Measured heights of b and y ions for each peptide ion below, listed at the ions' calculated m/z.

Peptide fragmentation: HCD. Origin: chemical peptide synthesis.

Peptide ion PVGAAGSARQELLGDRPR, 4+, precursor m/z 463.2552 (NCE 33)
175.119, 8.1 = y1 | 197.128, 7.6 = b2 | 214.640, 9.1 = y3²⁺ | 254.150, 2.3 = b3 | 272.172, 6.4 = y2 | 325.187, 2.0 = b4 |
357.206, 1.4 = y6²⁺ | 413.748, 3.7 = y7²⁺ | 428.273, 1.0 = y3 | 478.270, 0.8 = y8²⁺ | 485.599, 2.0 = y13³⁺ | 509.278, 8.5 = y14³⁺ |
512.762, 1.0 = b11²⁺ | 532.957, 6.6 = y15³⁺ | 540.278, 1.8 = b7 | 542.299, 1.1 = y9²⁺ | 543.300, 1.0 = y4 | 551.964, 100.0 = y16³⁺ |
569.304, 1.1 = b12²⁺ | 584.987, 36.1 = y17³⁺ | 600.321, 2.1 = y5 | 727.895, 2.7 = y13²⁺ | 763.413, 2.9 = y14²⁺ | 798.932, 1.0 = y15²⁺ |
827.443, 2.8 = y16²⁺

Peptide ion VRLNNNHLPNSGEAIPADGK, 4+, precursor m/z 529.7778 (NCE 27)
147.113, 3.7 = y1 | 204.134, 8.0 = y2 | 244.129, 24.8 = y5²⁺ | 300.671, 2.2 = y6²⁺ | 319.161, 8.7 = y3 | 390.198, 5.8 = y4 |
420.558, 1.4 = b11³⁺ | 424.728, 2.6 = b7²⁺ | 469.241, 5.2 = y14³⁺ | 481.270, 6.0 = b8²⁺ | 482.580, 2.0 = b13³⁺ | 487.251, 100.0 = y5 |
506.259, 1.5 = b14³⁺ | 529.759, 36.7 = y11²⁺ | 578.286, 1.3 = y12²⁺ | 586.818, 10.9 = b10²⁺ | 599.983, 3.3 = b17³⁺ | 600.335, 8.9 = y6 |
630.334, 6.3 = b11²⁺ | 638.326, 1.3 = b18³⁺ | 657.333, 1.8 = b19³⁺ | 658.845, 13.8 = b12²⁺ | 671.372, 12.3 = y7 | 723.366, 67.0 = b13²⁺ |
758.884, 94.9 = b14²⁺ | 760.379, 2.7 = y15²⁺ | 800.415, 2.0 = y8 | 815.426, 5.7 = b15²⁺ | 848.449, 3.0 = b7 | 961.533, 16.9 = b8

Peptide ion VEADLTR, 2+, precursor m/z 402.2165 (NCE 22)
175.119, 1.3 = y1 | 229.118, 40.2 = b2 | 276.167, 3.0 = y2 | 300.155, 3.1 = b3 | 352.682, 0.6 = y6²⁺ | 389.251, 7.1 = y3 |
415.182, 1.0 = b4 | 504.278, 10.4 = y4 | 528.266, 0.2 = b5 | 575.315, 100.0 = y5 | 704.357, 33.4 = y6